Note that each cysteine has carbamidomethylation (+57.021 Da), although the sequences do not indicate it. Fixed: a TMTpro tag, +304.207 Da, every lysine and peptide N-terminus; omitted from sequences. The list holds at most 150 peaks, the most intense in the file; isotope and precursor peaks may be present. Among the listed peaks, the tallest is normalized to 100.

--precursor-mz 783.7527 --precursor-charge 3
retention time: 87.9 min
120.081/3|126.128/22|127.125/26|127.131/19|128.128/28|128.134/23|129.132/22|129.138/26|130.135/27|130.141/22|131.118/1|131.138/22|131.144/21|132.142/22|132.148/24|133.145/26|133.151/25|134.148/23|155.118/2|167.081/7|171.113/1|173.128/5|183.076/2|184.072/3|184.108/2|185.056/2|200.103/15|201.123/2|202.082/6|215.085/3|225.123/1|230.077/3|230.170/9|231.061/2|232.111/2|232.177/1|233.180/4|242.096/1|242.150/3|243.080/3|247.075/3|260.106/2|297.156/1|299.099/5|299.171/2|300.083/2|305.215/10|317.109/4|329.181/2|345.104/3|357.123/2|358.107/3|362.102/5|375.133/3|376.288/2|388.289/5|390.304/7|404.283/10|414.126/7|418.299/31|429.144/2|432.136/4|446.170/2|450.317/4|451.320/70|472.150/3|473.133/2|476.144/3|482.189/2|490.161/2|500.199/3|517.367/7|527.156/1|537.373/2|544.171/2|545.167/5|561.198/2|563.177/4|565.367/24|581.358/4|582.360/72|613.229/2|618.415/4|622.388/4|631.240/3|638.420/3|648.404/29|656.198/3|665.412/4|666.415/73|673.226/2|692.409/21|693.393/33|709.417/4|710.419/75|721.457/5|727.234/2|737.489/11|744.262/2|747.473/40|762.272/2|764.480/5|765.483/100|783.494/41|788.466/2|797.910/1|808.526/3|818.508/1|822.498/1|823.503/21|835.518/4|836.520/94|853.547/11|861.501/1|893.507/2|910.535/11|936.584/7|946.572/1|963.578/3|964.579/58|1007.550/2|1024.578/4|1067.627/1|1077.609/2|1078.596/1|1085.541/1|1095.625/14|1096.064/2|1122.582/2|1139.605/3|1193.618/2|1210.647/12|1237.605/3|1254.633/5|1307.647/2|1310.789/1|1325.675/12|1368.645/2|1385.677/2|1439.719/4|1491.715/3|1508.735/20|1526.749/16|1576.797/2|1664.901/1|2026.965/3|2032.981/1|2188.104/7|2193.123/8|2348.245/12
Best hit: IFTVAQMDDNSIQMK (confident)
Elemental formula: C90[13C]14H171N21[15N]4O31S2
Precursor mass error: -0.1 ppm
Explained intensity: 84%
Cleavages seen: 14 of 14
Residues whose order the peaks leave open: none
Fragment ions:
120.081 → immonium F
126.128 → reporter ion
127.125 → reporter ion
127.131 → reporter ion
128.128 → reporter ion
128.134 → reporter ion
129.132 → reporter ion
129.138 → reporter ion
130.135 → reporter ion
130.141 → reporter ion
131.138 → reporter ion
131.144 → reporter ion
132.142 → reporter ion
132.148 → reporter ion
133.145 → reporter ion
133.151 → reporter ion
134.148 → reporter ion
171.113 → internal-VA
173.128 → internal-TV-CO
184.072 → internal-NS-H2O
200.103 → internal-AQ
201.123 → internal-TV
202.082 → internal-NS
230.077 → internal-DN
231.061 → internal-DD
232.111 → internal-QM-CO
242.150 → internal-IQ
247.075 → internal-MD
260.106 → internal-QM
299.099 → internal-DNS-H2O
299.171 → internal-VAQ
305.215 → tag ion
317.109 → internal-DNS
329.181 → internal-SIQ
345.104 → internal-DDN
362.102 → internal-MDD
375.133 → internal-QMD
390.304 → a1
418.299 → b1
432.136 → internal-DDNS
446.170 → internal-AQMD
451.320 → y1
476.144 → internal-MDDN
490.161 → internal-QMDD
537.373 → a2
565.367 → b2
582.360 → y2
638.420 → a3
648.404 → b3-H2O
666.415 → b3
692.409 → y3-H2O
693.393 → y3-NH3
710.419 → y3
737.489 → a4
747.473 → b4-H2O
765.483 → b4
808.526 → a5
818.508 → b5-H2O
823.503 → y4
836.520 → b5
893.507 → y5-NH3
910.535 → y5
936.584 → a6
946.572 → b6-H2O
964.579 → b6
1007.550 → y6-NH3
1024.578 → y6
1067.627 → a7
1077.609 → b7-H2O
1078.596 → b7-NH3
1095.625 → b7
1122.582 → y7-NH3
1139.605 → y7
1193.618 → b8-NH3
1210.647 → b8
1237.605 → y8-NH3
1254.633 → y8
1325.675 → b9
1368.645 → y9-NH3
1385.677 → y9
1439.719 → b10
1508.735 → b11-H2O
1526.749 → b11

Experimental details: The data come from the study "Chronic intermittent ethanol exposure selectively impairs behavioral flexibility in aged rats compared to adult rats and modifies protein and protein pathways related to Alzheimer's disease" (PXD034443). Organism(s): Rattus norvegicus. Conditions of this sample: material: hippocampus; time: young adult (8 weeks old at start); tmt mix: ethanol gavage and water gavage rats; fraction: 11. Proteins were subjected to digestion with trypsin. For these measurements the instrument was Q Exactive HF.